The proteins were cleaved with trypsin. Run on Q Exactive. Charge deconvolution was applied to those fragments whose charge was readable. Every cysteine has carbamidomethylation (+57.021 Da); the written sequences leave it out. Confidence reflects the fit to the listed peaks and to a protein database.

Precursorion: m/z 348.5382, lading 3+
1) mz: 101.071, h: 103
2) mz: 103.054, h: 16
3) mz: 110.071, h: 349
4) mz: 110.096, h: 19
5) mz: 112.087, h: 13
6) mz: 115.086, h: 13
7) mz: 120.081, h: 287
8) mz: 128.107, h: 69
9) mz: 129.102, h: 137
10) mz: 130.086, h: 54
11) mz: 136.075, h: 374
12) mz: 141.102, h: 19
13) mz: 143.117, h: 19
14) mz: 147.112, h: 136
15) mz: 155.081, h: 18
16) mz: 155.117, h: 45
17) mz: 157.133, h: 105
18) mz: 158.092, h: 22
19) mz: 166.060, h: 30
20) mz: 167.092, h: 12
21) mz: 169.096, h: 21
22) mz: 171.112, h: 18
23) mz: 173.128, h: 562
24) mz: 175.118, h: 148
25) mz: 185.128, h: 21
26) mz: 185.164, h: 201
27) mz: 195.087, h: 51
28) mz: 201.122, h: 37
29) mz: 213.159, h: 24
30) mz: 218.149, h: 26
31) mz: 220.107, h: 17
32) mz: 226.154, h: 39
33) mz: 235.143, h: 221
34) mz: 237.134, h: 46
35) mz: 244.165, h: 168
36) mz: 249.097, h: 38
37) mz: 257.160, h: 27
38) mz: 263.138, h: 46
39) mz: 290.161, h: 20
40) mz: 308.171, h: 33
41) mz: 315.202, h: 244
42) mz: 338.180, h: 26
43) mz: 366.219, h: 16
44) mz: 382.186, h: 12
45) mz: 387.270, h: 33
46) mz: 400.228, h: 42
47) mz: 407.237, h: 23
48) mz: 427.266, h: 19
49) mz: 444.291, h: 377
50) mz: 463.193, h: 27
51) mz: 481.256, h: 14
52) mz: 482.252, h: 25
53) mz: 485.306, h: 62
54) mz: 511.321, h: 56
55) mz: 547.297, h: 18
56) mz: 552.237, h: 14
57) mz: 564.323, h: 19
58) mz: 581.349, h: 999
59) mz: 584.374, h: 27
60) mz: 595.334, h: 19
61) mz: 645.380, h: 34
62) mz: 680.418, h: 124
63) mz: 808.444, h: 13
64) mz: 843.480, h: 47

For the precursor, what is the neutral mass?
It comes to 1042.593 Da, via (m/z − 1.00728) × 3.

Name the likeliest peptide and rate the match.
* TVYVHGLVR (0.99)

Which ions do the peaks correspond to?
imm. H = 110.071, imm. R-NH3 = 112.087, imm. Y = 136.075, int(GL-CO) = 143.117, y1-NH3 = 158.092, int(HG-CO) = 167.092, int(GL) = 171.112, a2 = 173.128, y1 = 175.118, int(LV-CO) = 185.164, int(HG) = 195.087, b2 = 201.122, int(LV) = 213.159, int(VY-CO) = 235.143, int(VH) = 237.134, y2-NH3 = 257.160, int(VY) = 263.138, int(HGL) = 308.171, y3 = 387.270, int(VHGL) = 407.237, y4-NH3 = 427.266, y4 = 444.291, y5-NH3 = 564.323, y5 = 581.349, y6 = 680.418, y7 = 843.480

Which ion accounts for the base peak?
The ion y5 gives the peak at m/z 581.349; it corresponds to the last 5 residues (HGLVR), charge 1+.

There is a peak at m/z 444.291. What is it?
m/z: 444.291 | Ion: y4 | Description: the last 4 residues (GLVR), charge 1+